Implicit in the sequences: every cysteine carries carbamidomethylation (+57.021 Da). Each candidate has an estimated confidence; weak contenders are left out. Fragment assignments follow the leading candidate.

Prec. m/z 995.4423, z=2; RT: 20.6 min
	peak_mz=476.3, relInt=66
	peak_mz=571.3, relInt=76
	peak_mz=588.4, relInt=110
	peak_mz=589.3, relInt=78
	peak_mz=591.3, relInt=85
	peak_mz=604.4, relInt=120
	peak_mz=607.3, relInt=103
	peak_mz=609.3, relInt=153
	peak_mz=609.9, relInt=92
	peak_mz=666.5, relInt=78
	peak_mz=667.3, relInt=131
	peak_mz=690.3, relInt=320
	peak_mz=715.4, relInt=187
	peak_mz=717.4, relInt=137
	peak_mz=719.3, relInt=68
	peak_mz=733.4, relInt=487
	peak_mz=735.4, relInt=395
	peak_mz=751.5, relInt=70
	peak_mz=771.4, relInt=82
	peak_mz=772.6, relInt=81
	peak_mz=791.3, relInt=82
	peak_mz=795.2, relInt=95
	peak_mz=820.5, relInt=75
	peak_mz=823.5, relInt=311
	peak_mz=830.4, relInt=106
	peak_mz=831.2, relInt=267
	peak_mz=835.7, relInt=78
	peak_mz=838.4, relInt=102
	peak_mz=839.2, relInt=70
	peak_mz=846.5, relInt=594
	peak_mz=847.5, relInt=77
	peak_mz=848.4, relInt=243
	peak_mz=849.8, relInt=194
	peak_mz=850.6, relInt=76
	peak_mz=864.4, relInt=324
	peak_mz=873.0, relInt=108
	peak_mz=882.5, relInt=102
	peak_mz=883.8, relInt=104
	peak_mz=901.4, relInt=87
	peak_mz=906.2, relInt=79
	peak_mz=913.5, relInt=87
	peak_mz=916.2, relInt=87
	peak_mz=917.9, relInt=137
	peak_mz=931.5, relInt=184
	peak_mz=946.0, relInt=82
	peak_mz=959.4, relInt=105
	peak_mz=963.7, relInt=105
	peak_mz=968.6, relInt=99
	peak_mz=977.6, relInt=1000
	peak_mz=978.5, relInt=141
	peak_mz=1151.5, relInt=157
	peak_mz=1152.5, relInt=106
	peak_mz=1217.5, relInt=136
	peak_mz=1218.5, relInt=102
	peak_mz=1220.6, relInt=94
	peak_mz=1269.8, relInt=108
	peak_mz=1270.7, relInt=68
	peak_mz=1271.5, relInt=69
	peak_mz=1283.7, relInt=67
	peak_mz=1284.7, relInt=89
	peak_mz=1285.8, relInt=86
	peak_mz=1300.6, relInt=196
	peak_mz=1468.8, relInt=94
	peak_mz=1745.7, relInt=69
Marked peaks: y6 (690.3), y7 +T (791.3), y18(2+) (946.0), b8 (751.5), b9 +S (838.4), b13 (1300.6), b8-18 (733.4), b9-18 (820.5), b13-17 (1283.7), a7 (666.5), b15 or y14 (1468.8), b9 M+1 (839.2)
Putative peptide: VVVSHTAGSSCNTPASCQQ, 90%
Chemical formula: C78H128N26O31S2
Calculated mass: 1988.8680 Da
Matched intensity: 18%
Bonds covered: 5 of 18
Species: Homo sapiens

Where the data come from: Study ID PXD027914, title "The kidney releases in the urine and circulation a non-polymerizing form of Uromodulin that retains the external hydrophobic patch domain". Material from Homo sapiens was analysed. Recorded for this sample: method: Orbitrap Fusion Lumos, chymotrypsin digest, CID. Enzymatic digestion was performed using chymotrypsin. The spectra were recorded with CID fragmentation. MS2 resolution: low (0.5 m/z tolerance).